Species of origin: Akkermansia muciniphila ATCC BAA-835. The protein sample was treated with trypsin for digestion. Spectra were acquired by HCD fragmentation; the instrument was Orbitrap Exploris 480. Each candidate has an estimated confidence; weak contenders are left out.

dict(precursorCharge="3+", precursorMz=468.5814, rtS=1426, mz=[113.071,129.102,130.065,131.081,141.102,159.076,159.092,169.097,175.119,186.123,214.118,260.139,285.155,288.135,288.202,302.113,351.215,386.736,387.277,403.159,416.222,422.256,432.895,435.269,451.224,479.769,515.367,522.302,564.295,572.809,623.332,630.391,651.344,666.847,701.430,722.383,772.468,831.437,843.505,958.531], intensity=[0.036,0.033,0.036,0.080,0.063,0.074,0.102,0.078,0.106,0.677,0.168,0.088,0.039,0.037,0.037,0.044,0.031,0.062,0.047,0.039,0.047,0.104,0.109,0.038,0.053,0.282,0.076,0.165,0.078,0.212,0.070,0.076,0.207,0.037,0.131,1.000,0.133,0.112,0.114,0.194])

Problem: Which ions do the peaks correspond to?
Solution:
y1	175.119
y2	288.202
y4	515.367
y5	630.391
y6	701.430
y6^2	351.215
y7	772.468
y7^2	386.736
y8	843.505
y8^2	422.256
y9	958.531
y9^2	479.769
y10^2	572.809
y11^2	623.332
y12^2	666.847
b2	159.076
y10-NH3^2	564.295
a2	131.081
int. TWD	403.159
imm. W	159.092

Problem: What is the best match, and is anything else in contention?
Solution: ASTWDAAADKVIR
P(correct): 99%
Alternative assignments: none found
Likely also present: NVAESFIR/2 at m/z 468.25, with b2 214.118, b3 285.155, y3 435.269, y4 522.302, y5 651.344, y6 722.383